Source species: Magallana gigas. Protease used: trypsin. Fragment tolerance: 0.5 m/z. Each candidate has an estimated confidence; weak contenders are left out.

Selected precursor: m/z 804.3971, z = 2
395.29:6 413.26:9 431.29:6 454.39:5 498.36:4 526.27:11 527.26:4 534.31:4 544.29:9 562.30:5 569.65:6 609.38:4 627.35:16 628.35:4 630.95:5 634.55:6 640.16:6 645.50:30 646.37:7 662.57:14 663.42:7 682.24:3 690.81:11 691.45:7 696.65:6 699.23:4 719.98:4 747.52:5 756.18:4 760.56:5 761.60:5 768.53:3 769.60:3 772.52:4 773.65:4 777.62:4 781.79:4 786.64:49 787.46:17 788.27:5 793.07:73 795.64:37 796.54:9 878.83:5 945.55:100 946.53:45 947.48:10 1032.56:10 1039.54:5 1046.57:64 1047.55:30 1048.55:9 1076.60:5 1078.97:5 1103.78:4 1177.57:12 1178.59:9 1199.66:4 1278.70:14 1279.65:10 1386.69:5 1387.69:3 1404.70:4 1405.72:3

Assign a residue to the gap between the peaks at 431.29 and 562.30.
Subtraction gives 131.01, which matches the residue mass of methionine (M) (131.04).

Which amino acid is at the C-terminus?
K, that is, lysine.

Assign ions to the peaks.
- y7+, 747.52
- y9+, 945.55
- y10+, 1046.57
- y11+, 1177.57
- y12+, 1278.70
- b4+, 431.29
- b5+, 562.30
- b13+, 1404.70
- b4-H2O+, 413.26
- b5-H2O+, 544.29
- b13-H2O+, 1386.69
- a5+, 534.31
- prec-H2O++, 795.64
- y9+ isotope, 946.53
- y10+ isotope, 1047.55
- y11+ isotope, 1178.59
- y12+ isotope, 1279.65
- b13-H2O+ isotope, 1387.69
- b13+ isotope, 1405.72

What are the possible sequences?
ESITMTPTSEDLVGK
ID confidence: near certain, 99%
Close rivals: none found